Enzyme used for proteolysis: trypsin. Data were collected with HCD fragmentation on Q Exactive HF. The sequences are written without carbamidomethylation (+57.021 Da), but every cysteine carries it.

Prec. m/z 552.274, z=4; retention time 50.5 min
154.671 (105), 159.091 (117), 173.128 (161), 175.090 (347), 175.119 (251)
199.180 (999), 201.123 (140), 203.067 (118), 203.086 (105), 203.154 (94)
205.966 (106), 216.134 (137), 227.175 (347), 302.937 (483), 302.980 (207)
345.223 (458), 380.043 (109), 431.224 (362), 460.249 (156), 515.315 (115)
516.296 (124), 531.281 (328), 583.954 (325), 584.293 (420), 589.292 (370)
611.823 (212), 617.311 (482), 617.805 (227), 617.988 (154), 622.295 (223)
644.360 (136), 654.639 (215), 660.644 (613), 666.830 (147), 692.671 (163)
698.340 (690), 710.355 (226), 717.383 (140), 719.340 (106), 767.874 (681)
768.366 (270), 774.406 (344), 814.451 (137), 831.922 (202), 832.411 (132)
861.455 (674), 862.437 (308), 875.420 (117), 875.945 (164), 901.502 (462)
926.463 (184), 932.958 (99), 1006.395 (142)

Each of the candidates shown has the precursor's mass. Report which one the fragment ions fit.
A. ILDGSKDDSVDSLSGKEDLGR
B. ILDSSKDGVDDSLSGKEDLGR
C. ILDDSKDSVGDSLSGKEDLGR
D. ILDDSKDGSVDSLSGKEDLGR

The answer is C, ILDDSKDSVGDSLSGKEDLGR.

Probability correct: 99%
Fragment annotation: 173.128 internal SL-CO, 175.119 y_1, 199.180 a_2, 201.123 internal SL, 203.067 internal DS, 216.134 internal SK, 227.175 b_2, 345.223 y_3, 431.224 y_8++, 460.249 y_4, 531.281 y_10++, 583.954 y_17+++, 584.293 y_17+++ M+1, 589.292 y_5, 617.311 y_12++, 622.295 y_18+++, 660.644 y_19+++, 666.830 y_13++, 698.340 y_20+++, 710.355 y_14++, 717.383 y_6, 767.874 y_15++, 774.406 y_7, 831.922 y_16++, 861.455 y_8, 875.420 y_17++, 932.958 y_18++